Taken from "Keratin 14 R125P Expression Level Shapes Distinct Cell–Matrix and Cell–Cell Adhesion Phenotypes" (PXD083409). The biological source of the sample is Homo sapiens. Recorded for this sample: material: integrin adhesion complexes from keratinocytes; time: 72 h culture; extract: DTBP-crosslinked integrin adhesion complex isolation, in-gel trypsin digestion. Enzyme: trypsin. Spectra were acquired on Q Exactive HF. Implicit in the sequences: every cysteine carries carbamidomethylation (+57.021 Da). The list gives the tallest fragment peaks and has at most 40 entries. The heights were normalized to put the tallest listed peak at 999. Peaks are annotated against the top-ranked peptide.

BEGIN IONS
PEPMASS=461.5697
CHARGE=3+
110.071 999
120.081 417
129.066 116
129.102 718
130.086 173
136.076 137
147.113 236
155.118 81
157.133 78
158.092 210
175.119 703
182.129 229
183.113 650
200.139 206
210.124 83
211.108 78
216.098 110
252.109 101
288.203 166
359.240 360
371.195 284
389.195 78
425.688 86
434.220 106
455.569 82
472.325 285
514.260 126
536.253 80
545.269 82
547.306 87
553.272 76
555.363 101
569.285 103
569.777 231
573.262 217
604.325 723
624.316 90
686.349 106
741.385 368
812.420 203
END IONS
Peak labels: 175.119 = y1 +R | 434.220 = y3 +QM | 547.306 = y4 +L | 604.325 = y5 +G | 741.385 = y6 +H | 371.195 = y6++ | 812.420 = y7 +A | 514.260 = y9++ +SQ | 158.092 = y1-NH3 | 569.285 = y10-H2O++ | 569.777 = y10-NH3++ | 210.124 = b2-H2O | 211.108 = b2-NH3 | 553.272 = b5-H2O | 624.316 = b6-H2O | 200.139 = a2 | 455.569 = precursor-H2O+++ | 216.098 = int(QS) | 110.071 = H immonium
Best candidate: QVQSQAHGLQMR
Posterior probability: 99%
Runners-up: n/a
Mods: none
Formula: C56H95N21O18S
Monoisotopic mass: 1381.6885 Da
Precursor mass error: -0.9 ppm
Cleavages seen: 7 of 11
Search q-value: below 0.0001
Organism: Homo sapiens
Neutral mass: 1381.687 Da